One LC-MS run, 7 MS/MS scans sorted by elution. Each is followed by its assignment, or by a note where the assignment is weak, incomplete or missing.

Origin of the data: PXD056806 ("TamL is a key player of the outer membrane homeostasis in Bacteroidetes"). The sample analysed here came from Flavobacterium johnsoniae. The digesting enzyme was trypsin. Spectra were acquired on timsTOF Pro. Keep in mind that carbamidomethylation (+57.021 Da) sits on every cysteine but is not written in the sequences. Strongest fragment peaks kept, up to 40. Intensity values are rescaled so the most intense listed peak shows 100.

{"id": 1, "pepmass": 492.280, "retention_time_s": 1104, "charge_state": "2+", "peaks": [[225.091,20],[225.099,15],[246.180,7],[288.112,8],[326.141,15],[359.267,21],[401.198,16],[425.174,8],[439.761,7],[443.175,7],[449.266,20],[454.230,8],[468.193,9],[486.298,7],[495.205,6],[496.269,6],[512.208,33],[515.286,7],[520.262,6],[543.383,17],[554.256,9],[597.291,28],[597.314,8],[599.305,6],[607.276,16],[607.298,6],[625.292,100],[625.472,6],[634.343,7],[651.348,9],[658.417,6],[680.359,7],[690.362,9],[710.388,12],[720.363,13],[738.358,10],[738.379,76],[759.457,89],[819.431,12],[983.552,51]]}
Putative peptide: SHTDALIVK
Probability: 99%
Formula: C43H74N12O14 | Monoisotopic mass: 982.5447 Da | Share of listed intensity explained: 67% | Backbone bonds with an ion: 6 of 8 | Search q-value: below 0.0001 | Residues the ladder does not order: S1-H2, V8-K9
Fragment annotation:
- y2, 246.180
- y3, 359.267
- y5, 543.383
- y6, 658.417
- y7, 759.457
- b2, 225.099
- b3, 326.141
- b5, 512.208
- b6, 625.292
- b7, 738.379
- y8-18^2, 439.761
- b6-18, 607.276
- b7-18, 720.363
- b8-18, 819.431
- parent, 983.552
- internal HTDA, 425.174

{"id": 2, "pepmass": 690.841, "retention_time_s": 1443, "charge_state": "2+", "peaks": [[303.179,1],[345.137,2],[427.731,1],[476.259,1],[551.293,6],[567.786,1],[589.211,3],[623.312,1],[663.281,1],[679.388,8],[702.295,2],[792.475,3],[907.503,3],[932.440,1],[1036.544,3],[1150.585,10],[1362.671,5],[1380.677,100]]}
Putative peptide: ETNEFLGWSGIK
Probability: 70%
Alternative assignments: ETNEFIGWSGIK (confidence 20%)
The I/L forms fit the peaks equally well.
Fragment annotation for the leading candidate:
- y8, 907.503
- y9, 1036.544
- y10, 1150.585
- b3, 345.137
- parent, 1380.677

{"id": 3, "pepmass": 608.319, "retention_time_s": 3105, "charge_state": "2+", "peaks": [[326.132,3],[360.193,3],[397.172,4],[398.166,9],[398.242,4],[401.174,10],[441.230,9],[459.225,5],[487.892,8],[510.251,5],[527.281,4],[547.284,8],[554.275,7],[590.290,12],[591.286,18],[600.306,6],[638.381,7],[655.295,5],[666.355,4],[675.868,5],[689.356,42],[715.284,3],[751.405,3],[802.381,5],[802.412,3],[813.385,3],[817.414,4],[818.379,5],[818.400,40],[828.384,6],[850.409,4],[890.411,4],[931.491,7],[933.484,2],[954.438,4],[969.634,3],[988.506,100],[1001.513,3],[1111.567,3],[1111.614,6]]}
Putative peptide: LAVNEIAPNM(+15.99)K
Probability: 55%
Fragment annotation:
- y6, 689.356
- y7, 818.400
- b4, 398.242
- b5, 527.281
- b5-17, 510.251

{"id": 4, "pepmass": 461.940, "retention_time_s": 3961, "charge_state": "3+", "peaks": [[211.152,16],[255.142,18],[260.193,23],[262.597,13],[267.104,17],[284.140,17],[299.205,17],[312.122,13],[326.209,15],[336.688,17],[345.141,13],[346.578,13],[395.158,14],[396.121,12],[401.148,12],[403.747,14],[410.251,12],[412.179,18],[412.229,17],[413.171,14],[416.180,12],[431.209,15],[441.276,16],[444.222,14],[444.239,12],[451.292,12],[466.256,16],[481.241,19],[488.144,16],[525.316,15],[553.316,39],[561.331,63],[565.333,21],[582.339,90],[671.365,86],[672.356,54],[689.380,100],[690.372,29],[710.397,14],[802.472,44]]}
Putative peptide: GKLPWIQVSDLK
Probability: 90%
Formula: C65H106N16O17 | Monoisotopic mass: 1382.7922 Da | Share of listed intensity explained: 54% | Backbone bonds with an ion: 5 of 11 | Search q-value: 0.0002 | Residues the ladder does not order: G1-L3, P4-W5, V8-D10, L11-K12
Fragment annotation:
- y2, 260.193
- y5, 561.331
- y6, 689.380
- y7, 802.472
- b3, 299.205
- b5, 582.339
- y4-18, 444.239
- y6-18, 671.365
- y6-17, 672.356
- y6-17^2, 336.688
- internal PW, 284.140
- internal KLPW, 525.316

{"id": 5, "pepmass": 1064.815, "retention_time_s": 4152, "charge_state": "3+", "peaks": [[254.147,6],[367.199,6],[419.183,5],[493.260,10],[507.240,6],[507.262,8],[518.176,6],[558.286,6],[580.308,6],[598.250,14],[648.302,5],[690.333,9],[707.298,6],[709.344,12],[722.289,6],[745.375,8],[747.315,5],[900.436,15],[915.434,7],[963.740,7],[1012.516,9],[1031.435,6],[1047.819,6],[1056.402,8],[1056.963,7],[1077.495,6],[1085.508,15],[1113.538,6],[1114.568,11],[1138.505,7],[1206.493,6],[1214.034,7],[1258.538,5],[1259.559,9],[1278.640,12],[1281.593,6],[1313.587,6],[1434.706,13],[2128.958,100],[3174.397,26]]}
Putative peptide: STVTDENGGYSFSNVEAGTYTIM(+15.99)ATNVGYK
Probability: 60%
Fragment annotation:
- y3, 367.199
- y5, 580.308
- y9, 1012.516
- y13, 1434.706
- b7, 747.315
- b12, 1258.538
- y13-17^2, 709.344
- y17-18^2, 915.434

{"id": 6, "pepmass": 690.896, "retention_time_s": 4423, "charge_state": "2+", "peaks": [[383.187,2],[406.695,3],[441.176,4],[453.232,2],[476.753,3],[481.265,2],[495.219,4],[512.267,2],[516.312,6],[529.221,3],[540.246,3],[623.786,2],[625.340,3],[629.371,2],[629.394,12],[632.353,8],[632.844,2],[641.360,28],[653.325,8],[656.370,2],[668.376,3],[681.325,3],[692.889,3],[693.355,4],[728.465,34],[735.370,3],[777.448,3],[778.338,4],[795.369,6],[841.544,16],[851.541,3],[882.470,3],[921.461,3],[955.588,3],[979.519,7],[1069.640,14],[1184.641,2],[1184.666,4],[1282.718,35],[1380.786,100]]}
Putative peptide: VPDNNIVLEIVR
Probability: 99%
Formula: C61H105N17O19 | Monoisotopic mass: 1379.7773 Da | Share of listed intensity explained: 68% | Backbone bonds with an ion: 8 of 11 | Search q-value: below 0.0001 | Residues the ladder does not order: E9-R12
Fragment annotation:
- y4, 516.312
- y5, 629.394
- y6, 728.465
- y7, 841.544
- y8, 955.588
- y9, 1069.640
- y10, 1184.666
- y11^2, 641.360
- b5, 540.246
- b6, 653.325
- y11-18^2, 632.353
- y11-17^2, 632.844
- b7-17, 735.370
- parent, 1380.786

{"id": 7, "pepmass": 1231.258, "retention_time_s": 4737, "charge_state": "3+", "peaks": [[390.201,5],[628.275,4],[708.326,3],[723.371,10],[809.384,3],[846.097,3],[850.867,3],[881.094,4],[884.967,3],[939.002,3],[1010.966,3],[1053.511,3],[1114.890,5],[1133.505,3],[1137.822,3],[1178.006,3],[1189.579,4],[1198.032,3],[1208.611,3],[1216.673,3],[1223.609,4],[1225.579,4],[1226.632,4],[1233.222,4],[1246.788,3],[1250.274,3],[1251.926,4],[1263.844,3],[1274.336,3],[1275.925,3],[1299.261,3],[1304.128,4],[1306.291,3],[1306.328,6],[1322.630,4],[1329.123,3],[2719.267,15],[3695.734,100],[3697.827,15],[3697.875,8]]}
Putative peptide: GSSTATSTDFDGKFTLNSTTSTGEIVISYLGYENK
Probability: 60%
Fragment annotation:
- y3, 390.201
- y6, 723.371
- b13^2, 628.275
- b27, 2719.267
- parent-17^3, 1225.579